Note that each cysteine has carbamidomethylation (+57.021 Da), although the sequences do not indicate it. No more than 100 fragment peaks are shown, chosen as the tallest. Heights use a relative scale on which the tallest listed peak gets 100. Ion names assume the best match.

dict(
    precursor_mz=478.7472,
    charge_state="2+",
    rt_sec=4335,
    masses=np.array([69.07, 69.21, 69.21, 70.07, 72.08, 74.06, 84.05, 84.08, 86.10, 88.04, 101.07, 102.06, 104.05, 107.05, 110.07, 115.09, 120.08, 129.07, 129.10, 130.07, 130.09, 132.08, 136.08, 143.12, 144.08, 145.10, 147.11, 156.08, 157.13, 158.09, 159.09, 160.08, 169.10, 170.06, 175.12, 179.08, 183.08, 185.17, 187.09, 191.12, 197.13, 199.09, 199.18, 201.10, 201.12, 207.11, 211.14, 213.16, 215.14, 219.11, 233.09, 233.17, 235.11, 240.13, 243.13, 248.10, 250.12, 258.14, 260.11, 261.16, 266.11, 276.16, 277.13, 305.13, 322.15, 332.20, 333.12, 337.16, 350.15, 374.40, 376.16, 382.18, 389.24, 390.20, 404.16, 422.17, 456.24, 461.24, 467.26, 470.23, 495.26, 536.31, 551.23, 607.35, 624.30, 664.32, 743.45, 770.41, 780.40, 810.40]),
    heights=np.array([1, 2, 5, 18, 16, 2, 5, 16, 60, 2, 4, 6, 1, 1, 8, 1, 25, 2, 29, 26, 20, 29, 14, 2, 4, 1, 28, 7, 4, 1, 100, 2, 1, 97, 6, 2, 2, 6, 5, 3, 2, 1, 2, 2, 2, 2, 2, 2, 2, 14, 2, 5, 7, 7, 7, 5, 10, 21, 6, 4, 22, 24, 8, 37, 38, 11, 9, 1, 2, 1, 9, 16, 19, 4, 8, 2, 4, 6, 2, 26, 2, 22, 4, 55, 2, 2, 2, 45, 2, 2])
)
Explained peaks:
* 147.11 = y1
* 276.16 = y2
* 389.24 = y3
* 536.31 = y4
* 607.35 = y5
* 770.41 = y6
* 350.15 = b2
* 129.10 = y1-18
* 130.09 = y1-17
* 258.14 = y2-18
* 322.15 = a2
* 470.23 = p-17(2+)
* 191.12 = int. AF-28
* 207.11 = int. YA-28
* 215.14 = int. LE-28
* 219.11 = int. AF
* 233.17 = int. FL-28
* 235.11 = int. YA
* 243.13 = int. LE
* 261.16 = int. FL
* 332.20 = int. AFL
* 382.18 = int. YAF
* 390.20 = int. FLE
* 495.26 = int. YAFL
* 84.05 = Imm-E-18
* 84.08 = Imm-K-17
* 86.10 = Imm-L/I
* 102.06 = Imm-E
* 120.08 = Imm-F
* 136.08 = Imm-Y
* 159.09 = Imm-W
Candidate sequences:
1) WYAFLEK [almost certain, 99%]
PTMs: none; Chemical formula: C49H65N9O11; Calculated monoisotopic mass: 955.4804 Da; Intensity explained: 60%; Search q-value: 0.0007; Protein: Probable Ni/Fe-hydrogenase B-type cytochrome subunit (cybH, A0A3G8M8X2); Protein positions: 123-129; Precursor neutral mass: 955.480 Da; Residues whose order the peaks leave open: none

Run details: Source organism: Methylocystis hydrogenophila. Sample details: strain: SC2; material: cells. Digestion enzyme: trypsin. Measured on Q Exactive.